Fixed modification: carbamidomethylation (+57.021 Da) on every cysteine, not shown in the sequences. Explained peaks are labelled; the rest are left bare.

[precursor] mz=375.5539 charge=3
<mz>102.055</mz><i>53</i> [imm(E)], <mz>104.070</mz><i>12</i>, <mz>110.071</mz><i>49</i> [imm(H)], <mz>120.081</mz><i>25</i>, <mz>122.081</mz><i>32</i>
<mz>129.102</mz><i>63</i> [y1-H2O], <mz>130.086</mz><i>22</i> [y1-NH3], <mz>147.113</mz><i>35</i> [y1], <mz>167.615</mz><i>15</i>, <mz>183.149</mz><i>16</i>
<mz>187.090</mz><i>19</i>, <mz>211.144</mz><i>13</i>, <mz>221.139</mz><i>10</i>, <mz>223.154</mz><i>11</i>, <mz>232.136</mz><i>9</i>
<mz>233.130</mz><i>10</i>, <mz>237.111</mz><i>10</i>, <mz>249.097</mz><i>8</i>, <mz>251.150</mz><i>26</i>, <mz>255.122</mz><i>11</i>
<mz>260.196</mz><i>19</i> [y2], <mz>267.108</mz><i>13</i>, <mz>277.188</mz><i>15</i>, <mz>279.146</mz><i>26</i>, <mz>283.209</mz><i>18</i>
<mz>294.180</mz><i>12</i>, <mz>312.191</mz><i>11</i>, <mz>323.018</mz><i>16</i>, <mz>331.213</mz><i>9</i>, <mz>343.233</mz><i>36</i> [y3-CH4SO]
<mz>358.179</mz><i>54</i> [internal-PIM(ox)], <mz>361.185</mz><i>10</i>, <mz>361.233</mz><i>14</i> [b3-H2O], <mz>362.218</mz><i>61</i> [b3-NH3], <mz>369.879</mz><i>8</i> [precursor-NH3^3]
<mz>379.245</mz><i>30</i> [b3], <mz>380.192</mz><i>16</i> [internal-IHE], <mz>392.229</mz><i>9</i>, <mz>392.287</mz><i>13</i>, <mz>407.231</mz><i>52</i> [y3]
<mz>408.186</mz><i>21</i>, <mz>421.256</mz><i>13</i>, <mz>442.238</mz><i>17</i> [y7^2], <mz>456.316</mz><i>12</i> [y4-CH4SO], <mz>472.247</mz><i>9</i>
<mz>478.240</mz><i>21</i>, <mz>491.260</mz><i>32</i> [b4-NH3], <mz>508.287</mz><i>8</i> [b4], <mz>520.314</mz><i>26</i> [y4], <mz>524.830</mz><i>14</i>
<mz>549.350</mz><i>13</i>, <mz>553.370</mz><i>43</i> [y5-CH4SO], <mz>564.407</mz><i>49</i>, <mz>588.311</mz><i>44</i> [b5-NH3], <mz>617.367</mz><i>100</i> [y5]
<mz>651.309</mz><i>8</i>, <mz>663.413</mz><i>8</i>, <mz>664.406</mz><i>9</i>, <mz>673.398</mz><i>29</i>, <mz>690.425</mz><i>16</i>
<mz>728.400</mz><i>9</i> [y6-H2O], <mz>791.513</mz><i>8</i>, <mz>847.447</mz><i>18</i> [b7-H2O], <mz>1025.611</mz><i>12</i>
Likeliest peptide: KIHEPIM(ox)LK (confident)
Mods: oxidation on M7
Molecular formula: C51H89N13O13S
Protein's organism: Homo sapiens
Order not shown by the fragments: K1-I2

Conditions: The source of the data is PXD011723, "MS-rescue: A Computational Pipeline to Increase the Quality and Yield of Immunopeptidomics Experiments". The sample comes from Homo sapiens. Detergent lysis, W6/32 anti-HLA class I immunoprecipitation, acid elution, reversed-phase prefractionation pooled into two fractions (odd/even), nano-UPLC-MS/MS on Orbitrap Fusion Lumos, unspecific cleavage, label-free. Digestion protocol: none (no protease). Data were collected on Orbitrap Fusion Lumos.